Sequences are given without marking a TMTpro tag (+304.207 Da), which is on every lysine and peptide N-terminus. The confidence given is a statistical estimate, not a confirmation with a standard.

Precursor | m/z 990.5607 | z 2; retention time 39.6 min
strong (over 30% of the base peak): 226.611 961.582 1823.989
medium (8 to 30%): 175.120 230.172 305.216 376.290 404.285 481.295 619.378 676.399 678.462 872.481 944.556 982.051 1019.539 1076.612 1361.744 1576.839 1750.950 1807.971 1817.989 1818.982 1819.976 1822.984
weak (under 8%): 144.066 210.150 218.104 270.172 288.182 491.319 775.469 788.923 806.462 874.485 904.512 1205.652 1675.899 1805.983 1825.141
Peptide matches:
- VSQGVEDGPEAKR, 0.99
Chemical formula: C72[13C]14H144N20[15N]4O28; Theoretical neutral mass: 1979.0933 Da; Mass error: +6.8 ppm; Cleavages seen: 9 of 12; Protein: SUMO-activating enzyme subunit 1 (Sae1, Q9R1T2); Protein's organism: Mus musculus; Precursor neutral mass: 1979.107 Da
Fragment matches:
175.120,y1
678.462,y3
961.582,y6
481.295,y6++
1076.612,y7
1205.652,y8
1361.744,y10
1576.839,y12
788.923,y12++
404.285,b1
491.319,b2
619.378,b3
676.399,b4
775.469,b5
904.512,b6
1019.539,b7
944.556,y6-NH3
376.290,a1
982.051,p-NH3++
305.216,intact tag

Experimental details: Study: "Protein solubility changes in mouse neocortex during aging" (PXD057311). Organism: Mus musculus. Sample conditions: run type: fraction series; material: neocortex; fraction: basic pH fraction 54. The proteins had been digested by trypsin. Acquisition details: instrument Orbitrap Exploris 480, fragmentation HCD.